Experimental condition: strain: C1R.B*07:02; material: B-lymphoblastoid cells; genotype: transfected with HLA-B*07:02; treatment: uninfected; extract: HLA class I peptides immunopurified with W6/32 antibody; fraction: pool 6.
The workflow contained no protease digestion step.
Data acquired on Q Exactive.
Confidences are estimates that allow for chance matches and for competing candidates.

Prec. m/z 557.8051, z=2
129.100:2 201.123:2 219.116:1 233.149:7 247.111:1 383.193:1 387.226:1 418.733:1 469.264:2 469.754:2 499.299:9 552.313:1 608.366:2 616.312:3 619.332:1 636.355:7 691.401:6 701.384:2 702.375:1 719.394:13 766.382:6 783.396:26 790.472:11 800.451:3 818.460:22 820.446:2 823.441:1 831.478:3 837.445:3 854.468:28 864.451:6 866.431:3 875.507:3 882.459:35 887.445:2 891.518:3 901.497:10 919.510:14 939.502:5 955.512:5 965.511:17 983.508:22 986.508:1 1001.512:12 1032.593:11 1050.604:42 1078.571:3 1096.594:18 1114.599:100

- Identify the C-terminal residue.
  Leucine or isoleucine, symbol L/I.

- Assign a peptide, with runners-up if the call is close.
  1. KVRDHM(+15.99)VTL	0.99

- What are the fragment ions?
  y2 = 233.149 | b6-18^2 = 383.193 | b4 = 499.299 | y5-64 = 552.313 | a5 = 608.366 | y5 = 616.312 | b5-17 = 619.332 | b5 = 636.355 | b6-64 = 719.394 | b6 = 783.396 | b7-64 = 818.460 | y7-64 = 823.441 | a7 = 854.468 | b7-18 = 864.451 | b7 = 882.459 | y7 = 887.445 | b8-64 = 919.510 | a8 = 955.512 | b8 = 983.508 | y8 = 986.508 | precursor = 1114.599

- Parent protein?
  SANT and BTB domain regulator of class switch recombination (SANBR, Q6NSI8), residues 458 to 466.

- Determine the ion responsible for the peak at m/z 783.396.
  Assignment for m/z 783.396: b6, i.e. the first 6 residues (KVRDHM), charge 1+.

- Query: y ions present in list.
  y2, y5, y7 and y8.